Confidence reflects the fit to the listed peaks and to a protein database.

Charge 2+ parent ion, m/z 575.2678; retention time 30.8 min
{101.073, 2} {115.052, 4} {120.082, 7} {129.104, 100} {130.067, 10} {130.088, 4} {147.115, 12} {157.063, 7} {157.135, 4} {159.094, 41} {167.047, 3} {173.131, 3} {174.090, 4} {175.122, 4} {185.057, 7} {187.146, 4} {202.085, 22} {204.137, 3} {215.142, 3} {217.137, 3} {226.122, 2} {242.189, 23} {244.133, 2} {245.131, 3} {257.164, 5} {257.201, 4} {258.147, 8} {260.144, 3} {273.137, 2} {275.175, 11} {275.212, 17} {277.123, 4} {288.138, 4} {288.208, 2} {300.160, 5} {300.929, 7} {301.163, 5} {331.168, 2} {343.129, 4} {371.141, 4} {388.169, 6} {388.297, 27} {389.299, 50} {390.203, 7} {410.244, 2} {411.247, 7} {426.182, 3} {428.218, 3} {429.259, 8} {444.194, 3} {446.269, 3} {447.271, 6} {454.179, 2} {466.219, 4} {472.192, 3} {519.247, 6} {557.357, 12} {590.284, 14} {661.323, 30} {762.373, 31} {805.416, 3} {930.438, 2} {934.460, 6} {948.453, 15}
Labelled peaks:
- 101.073: Q immonium
- 129.104: y1-H2O
- 130.088: y1-NH3
- 147.115: y1
- 159.094: W immonium
- 174.090: a2
- 185.057: b2-NH3
- 202.085: b2
- 226.122: TAA-H2O internal
- 244.133: TAA internal
- 257.164: y2-H2O
- 258.147: y2-NH3
- 275.175: y2
- 331.168: y6++
- 371.141: b3-NH3
- 388.169: b3
- 390.203: y3
- 466.219: y8-NH3++
- 472.192: b4-NH3
- 519.247: y4
- 590.284: y5
- 661.323: y6
- 762.373: y7
- 930.438: y8-H2O
- 948.453: y8
Peptide: SNWTAAEDQK (99%)
Modified residues: none
Monoisotopic mass: 1148.5098 Da
Cleavages seen: 8 of 9
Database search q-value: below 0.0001
Stretches of unproven order: S1-N2

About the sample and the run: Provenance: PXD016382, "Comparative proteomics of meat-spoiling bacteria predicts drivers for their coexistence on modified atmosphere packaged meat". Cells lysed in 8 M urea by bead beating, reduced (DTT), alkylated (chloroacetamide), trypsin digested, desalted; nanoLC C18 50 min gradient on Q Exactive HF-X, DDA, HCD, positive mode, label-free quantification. Recorded for this sample: material: bacterial cells; medium: meat simulation medium; time: exponential growth phase. The proteins were cleaved with trypsin. Note that the data were acquired on Q Exactive HF-X with HCD fragmentation.